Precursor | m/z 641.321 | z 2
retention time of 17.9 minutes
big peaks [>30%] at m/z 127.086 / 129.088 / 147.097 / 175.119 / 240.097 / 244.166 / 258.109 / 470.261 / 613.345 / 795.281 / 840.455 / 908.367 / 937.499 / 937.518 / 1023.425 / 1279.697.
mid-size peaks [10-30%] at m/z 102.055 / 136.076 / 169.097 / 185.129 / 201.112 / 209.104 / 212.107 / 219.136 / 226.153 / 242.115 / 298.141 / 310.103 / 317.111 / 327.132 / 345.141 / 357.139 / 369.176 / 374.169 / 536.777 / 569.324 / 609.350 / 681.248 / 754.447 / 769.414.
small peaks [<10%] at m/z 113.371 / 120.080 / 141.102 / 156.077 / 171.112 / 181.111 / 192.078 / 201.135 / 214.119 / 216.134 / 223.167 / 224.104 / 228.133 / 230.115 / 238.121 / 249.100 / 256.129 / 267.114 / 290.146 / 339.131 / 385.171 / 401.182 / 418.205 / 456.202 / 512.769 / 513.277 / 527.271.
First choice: EQSPAEAVPEPK
Confidence in the match: secure, 99%
Molecular formula: C55H88N14O21 | Cleavages seen: 7 of 11 | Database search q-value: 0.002 | Precursor neutral mass: 1280.627 Da
Fragment matches:
244.17 y2
470.26 y4
569.32 y5
769.41 y7
840.46 y8
937.50 y9
512.77 y10++
258.11 b2
345.14 b3
226.15 y2-H2O
240.10 b2-H2O
327.13 b3-H2O
102.06 a1
230.12 a2
238.12 internal SPA-H2O
256.13 internal SPA
298.14 internal PAE
369.18 internal PAEA
385.17 internal SPAE

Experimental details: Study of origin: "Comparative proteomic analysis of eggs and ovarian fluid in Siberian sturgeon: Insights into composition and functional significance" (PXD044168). Material from Acipenser baerii was analysed. Comparative proteomic study of eggs and ovarian fluid collected from the same five hormonally stimulated Siberian sturgeon females in the spawning season. The aim was to characterise the protein composition of both materials and identify differentially abundant proteins and their functions. Peptides were generated by digestion with trypsin. Recorded on Orbitrap Exploris 480.